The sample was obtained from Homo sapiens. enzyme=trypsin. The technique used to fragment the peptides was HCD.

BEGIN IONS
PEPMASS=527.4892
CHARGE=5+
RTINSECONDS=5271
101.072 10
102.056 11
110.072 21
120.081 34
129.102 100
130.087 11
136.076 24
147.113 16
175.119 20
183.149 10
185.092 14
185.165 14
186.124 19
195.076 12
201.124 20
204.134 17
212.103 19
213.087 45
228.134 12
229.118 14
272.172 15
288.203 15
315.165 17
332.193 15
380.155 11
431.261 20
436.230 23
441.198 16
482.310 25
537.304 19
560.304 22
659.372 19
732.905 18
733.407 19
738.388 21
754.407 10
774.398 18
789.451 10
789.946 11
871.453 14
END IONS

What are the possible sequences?
GKKPDIDITGPKVDINAPDVEVQGK
Confidence: almost certain
Lower-ranked matches: nothing close

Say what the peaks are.
101.07 is Q immonium; 102.06 is E immonium; 129.10 is y1-H2O; 130.09 is y1-NH3; 147.11 is y1; 186.12 is b2; 204.13 is y2; 315.17 is y3-NH3; 332.19 is y3; 431.26 is y4; 436.23 is y8^2; 441.20 is int(PDID); 560.30 is y5; 659.37 is y6; 732.91 is b14^2; 733.41 is b14^2 13C; 754.41 is b7; 774.40 is y7; 789.45 is b15^2; 789.95 is b15^2 13C; 871.45 is y8

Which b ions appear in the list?
b2, b7, b14 and b15.

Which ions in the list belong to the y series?
y1, y2, y3, y4, y5, y6, y7 and y8.